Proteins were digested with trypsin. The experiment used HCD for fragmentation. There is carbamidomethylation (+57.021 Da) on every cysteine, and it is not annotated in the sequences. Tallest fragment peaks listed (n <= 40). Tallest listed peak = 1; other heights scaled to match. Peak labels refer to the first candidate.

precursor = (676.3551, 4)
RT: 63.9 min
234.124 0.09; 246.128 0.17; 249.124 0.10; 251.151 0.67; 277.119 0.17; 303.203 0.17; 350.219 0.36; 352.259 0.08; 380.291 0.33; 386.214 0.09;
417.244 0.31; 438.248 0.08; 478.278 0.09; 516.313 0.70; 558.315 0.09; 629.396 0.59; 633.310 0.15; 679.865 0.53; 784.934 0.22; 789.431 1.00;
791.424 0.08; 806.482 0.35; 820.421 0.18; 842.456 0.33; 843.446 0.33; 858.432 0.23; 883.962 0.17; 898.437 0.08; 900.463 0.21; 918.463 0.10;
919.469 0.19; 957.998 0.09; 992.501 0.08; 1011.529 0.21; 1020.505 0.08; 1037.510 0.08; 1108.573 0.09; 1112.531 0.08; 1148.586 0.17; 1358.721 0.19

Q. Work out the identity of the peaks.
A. y3 +GVK 303.203; y4 +N 417.244; y5 +V 516.313; y6 +I 629.396; y7 +C 789.431; y8 +E 918.463; b2 +LH 251.151; b3 +V 350.219; b4 +Q 478.278; b7 +EQY 898.437; b8 +I 1011.529; b9 +H 1148.586; b11 +PL 1358.721; b11 2+ 679.865; b13 2+ +PL 784.934; b14 2+ +D 842.456; b17 2+ +TEC 1037.510; y8-H2O 900.463; b15-H2O 2+ 883.962

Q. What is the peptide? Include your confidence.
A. {"LHVQEQYIHPLPLDTECIVNGVK": "secure"}

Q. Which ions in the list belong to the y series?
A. y3, y4, y5, y6, y7 and y8.

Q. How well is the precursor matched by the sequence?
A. The error is +0.6 ppm, given a calculated m/z of 676.3547.

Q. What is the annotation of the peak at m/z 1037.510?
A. Ion b17 2+ is the peak at m/z 1037.510: the first 17 residues (LHVQEQYIHPLPLDTEC), charge 2+.

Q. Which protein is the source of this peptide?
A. DNA cross-link repair 1A protein (DCLRE1A, Q6PJP8), residues 763 to 785.